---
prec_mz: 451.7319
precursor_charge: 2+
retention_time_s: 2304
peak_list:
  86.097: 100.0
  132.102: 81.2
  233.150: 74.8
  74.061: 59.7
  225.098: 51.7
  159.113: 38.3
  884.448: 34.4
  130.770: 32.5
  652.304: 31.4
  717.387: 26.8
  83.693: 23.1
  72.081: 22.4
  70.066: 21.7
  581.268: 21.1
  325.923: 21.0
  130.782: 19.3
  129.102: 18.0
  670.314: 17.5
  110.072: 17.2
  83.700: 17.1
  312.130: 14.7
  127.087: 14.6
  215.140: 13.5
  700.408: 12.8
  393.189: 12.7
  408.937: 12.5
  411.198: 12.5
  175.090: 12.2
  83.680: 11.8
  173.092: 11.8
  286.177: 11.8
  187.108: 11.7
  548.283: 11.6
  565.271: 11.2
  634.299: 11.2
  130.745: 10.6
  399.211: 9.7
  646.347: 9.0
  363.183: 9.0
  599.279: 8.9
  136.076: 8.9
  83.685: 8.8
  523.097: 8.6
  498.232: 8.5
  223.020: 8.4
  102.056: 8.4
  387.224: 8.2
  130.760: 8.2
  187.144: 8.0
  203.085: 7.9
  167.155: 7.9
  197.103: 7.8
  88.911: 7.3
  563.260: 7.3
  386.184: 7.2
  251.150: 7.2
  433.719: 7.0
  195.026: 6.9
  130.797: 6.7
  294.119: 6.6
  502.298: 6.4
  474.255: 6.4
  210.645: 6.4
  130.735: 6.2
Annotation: 86.097 = imm. L/I; 132.102 = y1; 233.150 = y2; 74.061 = imm. T; 225.098 = b2; 159.113 = int. SV-CO; 652.304 = b7-H2O; 72.081 = imm. V; 581.268 = b6-H2O; 670.314 = b7; 110.072 = imm. H; 312.130 = b3; 215.140 = y2-H2O; 393.189 = b4-H2O; 411.198 = b4; 173.092 = int. TA; 286.177 = y3-H2O; 187.108 = int. SV; 399.211 = y8-H2O(2+); 599.279 = b6; 498.232 = b5; 387.224 = y4-H2O; 197.103 = a2; 386.184 = b8(2+); 294.119 = b3-H2O; 474.255 = y5-H2O
ID: SHSVSTATL - secure, 99%
PTMs: none
Molecular formula: C37H63N11O15
Intensity explained: 58%
Bonds covered: 7 of 8
Organism: Homo sapiens
Order not fixed by the main ion series: S1-H2

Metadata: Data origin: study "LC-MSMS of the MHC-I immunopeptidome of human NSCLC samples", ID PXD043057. Sample organism: Homo sapiens. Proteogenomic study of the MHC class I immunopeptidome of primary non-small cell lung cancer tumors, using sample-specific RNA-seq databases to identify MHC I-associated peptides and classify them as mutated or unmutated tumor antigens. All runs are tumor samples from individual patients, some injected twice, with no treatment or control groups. Sample conditions: material: lung tumor tissue; clinical group: non-small cell lung carcinoma; extract: MHC class I immunoprecipitation (W6/32), eluted peptides. Digestion enzyme: none used. The data come from orbitrap.